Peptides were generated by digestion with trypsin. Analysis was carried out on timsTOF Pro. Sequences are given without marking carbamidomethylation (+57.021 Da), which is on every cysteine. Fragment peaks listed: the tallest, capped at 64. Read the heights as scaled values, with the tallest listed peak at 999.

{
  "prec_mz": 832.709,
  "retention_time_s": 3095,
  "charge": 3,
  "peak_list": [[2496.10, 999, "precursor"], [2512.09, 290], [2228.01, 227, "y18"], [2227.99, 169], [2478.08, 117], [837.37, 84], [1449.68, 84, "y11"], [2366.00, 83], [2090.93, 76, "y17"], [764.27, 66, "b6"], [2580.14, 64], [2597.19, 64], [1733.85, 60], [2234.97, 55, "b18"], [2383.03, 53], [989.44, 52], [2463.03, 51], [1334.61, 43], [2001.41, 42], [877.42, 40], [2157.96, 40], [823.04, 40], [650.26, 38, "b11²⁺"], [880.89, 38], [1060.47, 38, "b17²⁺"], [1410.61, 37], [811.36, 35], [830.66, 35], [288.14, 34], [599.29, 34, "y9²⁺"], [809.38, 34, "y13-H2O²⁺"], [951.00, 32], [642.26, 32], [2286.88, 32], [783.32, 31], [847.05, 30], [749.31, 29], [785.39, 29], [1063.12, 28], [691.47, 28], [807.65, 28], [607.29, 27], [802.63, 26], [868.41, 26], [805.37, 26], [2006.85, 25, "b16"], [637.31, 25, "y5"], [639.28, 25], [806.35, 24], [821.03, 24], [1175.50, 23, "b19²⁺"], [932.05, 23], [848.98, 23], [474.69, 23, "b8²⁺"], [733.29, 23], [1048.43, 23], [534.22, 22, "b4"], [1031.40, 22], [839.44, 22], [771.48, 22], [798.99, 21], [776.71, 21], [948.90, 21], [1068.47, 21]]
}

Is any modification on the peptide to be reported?
No.

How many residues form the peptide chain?
20 residues long.

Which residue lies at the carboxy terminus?
K = lysine.

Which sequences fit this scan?
MHHQDDPSVHDHIYFFLDDK, probability 99%

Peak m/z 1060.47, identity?
mz=1060.47; ion=b17²⁺; description=the first 17 residues (MHHQDDPSVHDHIYFFL), charge 2+

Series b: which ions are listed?
b4, b6, b8, b11, b16, b17, b18 and b19.

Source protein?
Hemopexin (hpxb, A0A8C1ZVV5, Cyprinus carpio), residues 108 to 127; number of other genes with the same peptide: 1.